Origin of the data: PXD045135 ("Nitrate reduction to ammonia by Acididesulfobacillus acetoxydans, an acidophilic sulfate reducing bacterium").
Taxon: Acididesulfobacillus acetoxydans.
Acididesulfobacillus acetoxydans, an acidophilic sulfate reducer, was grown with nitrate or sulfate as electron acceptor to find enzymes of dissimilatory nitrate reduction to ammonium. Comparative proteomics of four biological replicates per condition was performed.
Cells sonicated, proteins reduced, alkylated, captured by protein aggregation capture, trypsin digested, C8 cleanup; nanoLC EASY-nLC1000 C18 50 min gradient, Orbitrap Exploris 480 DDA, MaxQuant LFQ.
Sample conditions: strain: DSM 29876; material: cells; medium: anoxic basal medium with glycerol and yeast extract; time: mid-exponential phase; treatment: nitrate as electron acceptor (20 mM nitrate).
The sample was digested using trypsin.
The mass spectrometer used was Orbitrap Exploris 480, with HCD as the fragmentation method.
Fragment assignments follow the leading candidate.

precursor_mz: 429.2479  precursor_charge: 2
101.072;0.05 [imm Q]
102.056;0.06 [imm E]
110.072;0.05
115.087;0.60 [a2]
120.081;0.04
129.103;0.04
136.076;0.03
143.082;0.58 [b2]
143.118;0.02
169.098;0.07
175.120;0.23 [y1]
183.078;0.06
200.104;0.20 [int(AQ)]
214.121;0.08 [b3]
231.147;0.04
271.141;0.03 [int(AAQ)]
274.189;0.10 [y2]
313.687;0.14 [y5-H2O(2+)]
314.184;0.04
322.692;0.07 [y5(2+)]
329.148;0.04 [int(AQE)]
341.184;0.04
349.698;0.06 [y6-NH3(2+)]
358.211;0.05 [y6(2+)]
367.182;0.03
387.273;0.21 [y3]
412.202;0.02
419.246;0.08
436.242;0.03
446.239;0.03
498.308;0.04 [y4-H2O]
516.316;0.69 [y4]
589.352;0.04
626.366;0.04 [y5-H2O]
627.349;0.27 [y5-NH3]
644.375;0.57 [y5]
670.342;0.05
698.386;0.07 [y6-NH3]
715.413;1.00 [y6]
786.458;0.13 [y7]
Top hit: AAAQELVR
P(correct): 99%
Mods: none
Elemental formula: C36H64N12O12
Precursor mass error: +5.3 ppm
From protein: Electron transfer flavoprotein subunit beta (DEACI_0459, A0A8S0X370)
Protein positions: 241-248
Precursor neutral mass: 856.481 Da
Cleavage: one end was not made by the enzyme
Stretches of unproven order: none